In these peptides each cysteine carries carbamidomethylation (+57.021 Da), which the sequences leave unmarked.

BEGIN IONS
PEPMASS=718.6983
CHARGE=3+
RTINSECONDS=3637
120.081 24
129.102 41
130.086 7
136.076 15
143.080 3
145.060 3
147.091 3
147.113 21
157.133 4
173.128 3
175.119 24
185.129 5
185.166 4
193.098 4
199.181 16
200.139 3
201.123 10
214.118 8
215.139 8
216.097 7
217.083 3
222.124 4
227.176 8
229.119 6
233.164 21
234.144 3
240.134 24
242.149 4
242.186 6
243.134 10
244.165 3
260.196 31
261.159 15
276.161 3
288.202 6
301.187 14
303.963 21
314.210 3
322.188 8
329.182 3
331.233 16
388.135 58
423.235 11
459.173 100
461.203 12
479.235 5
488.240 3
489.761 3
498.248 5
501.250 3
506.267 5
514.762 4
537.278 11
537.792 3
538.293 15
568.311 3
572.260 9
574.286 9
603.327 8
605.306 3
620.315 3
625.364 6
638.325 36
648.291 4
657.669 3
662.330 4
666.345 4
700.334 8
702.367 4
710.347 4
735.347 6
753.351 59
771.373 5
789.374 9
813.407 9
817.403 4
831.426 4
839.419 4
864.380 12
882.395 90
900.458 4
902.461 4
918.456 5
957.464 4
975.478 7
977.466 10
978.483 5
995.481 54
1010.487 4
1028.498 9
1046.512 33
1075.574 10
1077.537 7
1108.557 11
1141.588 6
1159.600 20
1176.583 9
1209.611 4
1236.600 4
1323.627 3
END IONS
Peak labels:
175.119: y1 +R
322.188: y2 +F
423.235: y3 +T
537.278: y4 +N
638.325: y5 +T
753.351: y6 +D
882.395: y7 +E
995.481: y8 +L
498.248: y8²⁺
1108.557: y9 +L
662.330: y12²⁺ +SGA
831.426: b7
918.456: b8 +S
975.478: b9 +G
488.240: b9²⁺
1046.512: b10 +A
1159.600: b11 +L
620.315: y5-H2O
735.347: y6-H2O
864.380: y7-H2O
977.466: y8-H2O
240.134: b2-H2O
700.334: b6-H2O
813.407: b7-H2O
957.464: b9-H2O
479.235: b9-H2O²⁺
1028.498: b10-H2O
514.762: b10-H2O²⁺
1141.588: b11-H2O
1077.537: prec²⁺
145.060: int(SG)
157.133: int(AL-CO)
173.128: int(LS-CO)
185.129: int(AL)
199.181: int(LL-CO)
201.123: int(LS)
215.139: int(EL-CO)
216.097: int(TN)
217.083: int(DT)
227.176: int(LL)
242.149: int(GAL)
243.134: int(EL)
329.182: int(LSGA)
461.203: int(PSFE)
574.286: int(PSFEL)
120.081: immonium F
Likeliest peptide: EKPSFELSGALLEDTNTFR, 99%
Mods: none | Monoisotopic mass: 2153.0641 Da | Error: +4.2 ppm | Explained intensity: 52% | Protein's organism: Homo sapiens | Measured neutral mass: 2153.073 Da | Residues the ladder does not order: E1-L7

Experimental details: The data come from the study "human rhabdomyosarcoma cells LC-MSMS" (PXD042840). The sample analysed here came from Homo sapiens. Sample details: strain: RD cell line; EV-A71 strain H; material: cells; medium: DMEM with 2% FBS; treatment: EV-A71 infection + vehicle (PBS); dose: MOI 0.01; time: 24 h. enzyme=trypsin. Spectra were recorded on Q Exactive HF using HCD fragmentation.